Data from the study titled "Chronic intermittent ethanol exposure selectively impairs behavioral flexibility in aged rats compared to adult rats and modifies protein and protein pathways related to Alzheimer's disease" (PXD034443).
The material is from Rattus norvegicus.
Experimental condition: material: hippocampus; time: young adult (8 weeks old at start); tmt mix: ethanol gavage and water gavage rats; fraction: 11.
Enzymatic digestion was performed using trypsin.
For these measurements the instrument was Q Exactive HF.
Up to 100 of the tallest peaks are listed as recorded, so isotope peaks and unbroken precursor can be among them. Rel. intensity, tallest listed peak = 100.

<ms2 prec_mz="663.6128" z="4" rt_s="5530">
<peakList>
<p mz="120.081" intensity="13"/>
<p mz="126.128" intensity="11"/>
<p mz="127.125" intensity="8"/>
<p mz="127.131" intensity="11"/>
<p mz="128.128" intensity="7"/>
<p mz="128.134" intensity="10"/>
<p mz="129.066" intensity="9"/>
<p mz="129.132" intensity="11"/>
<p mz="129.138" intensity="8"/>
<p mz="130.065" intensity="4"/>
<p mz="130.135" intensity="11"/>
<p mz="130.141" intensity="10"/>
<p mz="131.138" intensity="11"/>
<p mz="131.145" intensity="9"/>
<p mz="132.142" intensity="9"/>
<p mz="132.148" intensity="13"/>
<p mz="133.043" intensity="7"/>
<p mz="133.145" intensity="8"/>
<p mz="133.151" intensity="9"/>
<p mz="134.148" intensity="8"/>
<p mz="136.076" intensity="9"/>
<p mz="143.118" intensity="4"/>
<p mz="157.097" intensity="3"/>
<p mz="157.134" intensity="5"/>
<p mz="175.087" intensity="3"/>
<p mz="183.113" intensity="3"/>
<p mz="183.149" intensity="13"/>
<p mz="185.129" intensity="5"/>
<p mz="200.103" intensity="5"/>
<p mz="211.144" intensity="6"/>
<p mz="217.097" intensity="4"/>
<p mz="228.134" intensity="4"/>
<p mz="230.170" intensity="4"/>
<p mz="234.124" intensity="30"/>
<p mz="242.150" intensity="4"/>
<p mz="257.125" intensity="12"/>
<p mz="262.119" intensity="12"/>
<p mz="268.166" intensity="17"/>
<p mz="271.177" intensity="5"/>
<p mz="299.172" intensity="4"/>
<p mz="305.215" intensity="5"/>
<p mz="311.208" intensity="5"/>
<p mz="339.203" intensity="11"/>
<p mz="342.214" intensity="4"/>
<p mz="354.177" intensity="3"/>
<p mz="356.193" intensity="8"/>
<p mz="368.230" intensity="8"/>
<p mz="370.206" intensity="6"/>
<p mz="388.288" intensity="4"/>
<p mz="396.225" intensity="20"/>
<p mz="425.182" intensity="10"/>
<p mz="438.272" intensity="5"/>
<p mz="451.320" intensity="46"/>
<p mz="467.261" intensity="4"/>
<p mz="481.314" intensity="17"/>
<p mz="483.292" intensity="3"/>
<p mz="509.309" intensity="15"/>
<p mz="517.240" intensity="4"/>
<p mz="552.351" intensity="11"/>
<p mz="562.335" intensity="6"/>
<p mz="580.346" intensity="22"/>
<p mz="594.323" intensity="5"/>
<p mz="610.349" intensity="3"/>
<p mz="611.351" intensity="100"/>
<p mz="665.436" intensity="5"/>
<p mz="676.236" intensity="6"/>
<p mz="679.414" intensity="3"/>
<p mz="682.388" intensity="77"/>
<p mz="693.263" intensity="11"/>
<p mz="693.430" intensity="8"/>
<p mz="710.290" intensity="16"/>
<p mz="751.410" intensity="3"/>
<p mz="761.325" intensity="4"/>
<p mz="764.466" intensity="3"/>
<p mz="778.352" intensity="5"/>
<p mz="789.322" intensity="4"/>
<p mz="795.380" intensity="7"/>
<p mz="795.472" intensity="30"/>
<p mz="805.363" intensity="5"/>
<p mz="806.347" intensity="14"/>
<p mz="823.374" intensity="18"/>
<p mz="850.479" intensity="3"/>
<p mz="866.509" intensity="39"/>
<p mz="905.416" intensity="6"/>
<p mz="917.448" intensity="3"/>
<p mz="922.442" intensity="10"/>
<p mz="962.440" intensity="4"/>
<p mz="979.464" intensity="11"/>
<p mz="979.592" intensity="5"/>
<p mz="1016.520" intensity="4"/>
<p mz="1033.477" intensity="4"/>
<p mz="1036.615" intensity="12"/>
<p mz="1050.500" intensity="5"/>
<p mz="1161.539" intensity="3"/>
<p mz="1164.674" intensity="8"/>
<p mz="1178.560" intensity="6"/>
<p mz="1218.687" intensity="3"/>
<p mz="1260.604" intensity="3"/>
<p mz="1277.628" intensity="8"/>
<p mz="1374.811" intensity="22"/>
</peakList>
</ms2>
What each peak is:
mz,ion
611.351,y(2)
682.388,y(3)
451.320,y(1)
866.509,y(5)
234.124,a(2)
795.472,y(4)
1374.811,y(11)
396.225,internal AQVP
823.374,b(8)
268.166,internal PLG
710.290,b(7)
509.309,internal PLGAGI
806.347,b(8)-NH3
183.149,internal PL-CO
132.148,tag reporter
120.081,immonium F
262.119,b(2)
257.125,internal GAQ
1036.615,y(7)
131.138,tag reporter
693.263,b(7)-NH3
129.132,tag reporter
130.135,tag reporter
979.464,b(10)
339.203,internal PLGA
126.128,tag reporter
127.131,tag reporter
128.134,tag reporter
130.141,tag reporter
922.442,b(9)
425.182,b(3)
129.066,internal GA
132.142,tag reporter
133.151,tag reporter
131.145,tag reporter
136.076,immonium Y
127.125,tag reporter
134.148,tag reporter
1277.628,b(13)
1164.674,y(9)
356.193,internal VGAQ
133.145,tag reporter
129.138,tag reporter
128.128,tag reporter
133.043,immonium C(cam)
795.380,a(8)
905.416,b(9)-NH3
1178.560,b(12)
211.144,internal PL
1050.500,b(11)
185.129,internal IA
438.272,internal QVPL
200.103,internal AQ
305.215,whole tag
594.323,y(2)-NH3
979.592,y(6)
157.134,internal IA-CO
805.363,b(8)-H2O
299.172,internal AQV
962.440,b(10)-NH3
228.134,internal QV
242.150,internal LGA
1033.477,b(11)-NH3
1161.539,b(12)-NH3
157.097,internal VG
1260.604,b(13)-NH3
Peptide call: NFYGGNGIVGAQVPLGAGIALAC[Carbamidomethyl]K[TMTpro] 99%
Modified residues: carbamidomethylation on C23 and a TMTpro tag on K24; Monoisotopic mass: 2650.4226 Da; Share of listed intensity explained: 83%; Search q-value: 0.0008; Order not shown by the fragments: N1-F2, G4-G7, P14-L15, G16-A17